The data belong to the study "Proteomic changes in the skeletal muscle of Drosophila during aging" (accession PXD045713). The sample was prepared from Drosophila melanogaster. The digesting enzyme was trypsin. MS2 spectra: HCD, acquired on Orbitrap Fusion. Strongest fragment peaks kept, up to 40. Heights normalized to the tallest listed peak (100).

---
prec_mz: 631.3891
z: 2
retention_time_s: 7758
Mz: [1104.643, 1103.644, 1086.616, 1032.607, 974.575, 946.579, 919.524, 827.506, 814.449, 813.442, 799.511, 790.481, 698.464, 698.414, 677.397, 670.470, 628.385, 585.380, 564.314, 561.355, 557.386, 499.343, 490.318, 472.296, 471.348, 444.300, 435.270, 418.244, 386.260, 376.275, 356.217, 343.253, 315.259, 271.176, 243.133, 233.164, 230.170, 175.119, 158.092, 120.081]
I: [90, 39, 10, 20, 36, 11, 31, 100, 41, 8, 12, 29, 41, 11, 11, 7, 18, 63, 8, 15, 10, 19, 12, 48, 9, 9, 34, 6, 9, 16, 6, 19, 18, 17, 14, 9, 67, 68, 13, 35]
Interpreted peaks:
m/z 175.119: y1+
m/z 435.270: y3+
m/z 564.314: y4+
m/z 677.397: y5+
m/z 790.481: y6+
m/z 919.524: y7+
m/z 343.253: b1+
m/z 472.296: b2+
m/z 585.380: b3+
m/z 698.464: b4+
m/z 827.506: b5+
m/z 974.575: b6+
m/z 158.092: y1-NH3+
m/z 271.176: y2-NH3+
m/z 418.244: y3-NH3+
m/z 315.259: a1+
m/z 444.300: a2+
m/z 557.386: a3+
m/z 670.470: a4+
m/z 799.511: a5+
m/z 946.579: a6+
m/z 243.133: EL internal
m/z 356.217: ELI internal
m/z 120.081: imm F
m/z 230.170: intact tag
Candidates, best first:
1. [TMT6plex]-LELIEFLR: very strong, 99%
Modifications: a TMT 6/10/11-plex tag on the N-terminus | Molecular formula: C57[13C]4H101N12[15N]O15 | Theoretical neutral mass: 1260.7645 Da | Bond coverage: 7 of 7 | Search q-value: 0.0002 | Stretches of unproven order: none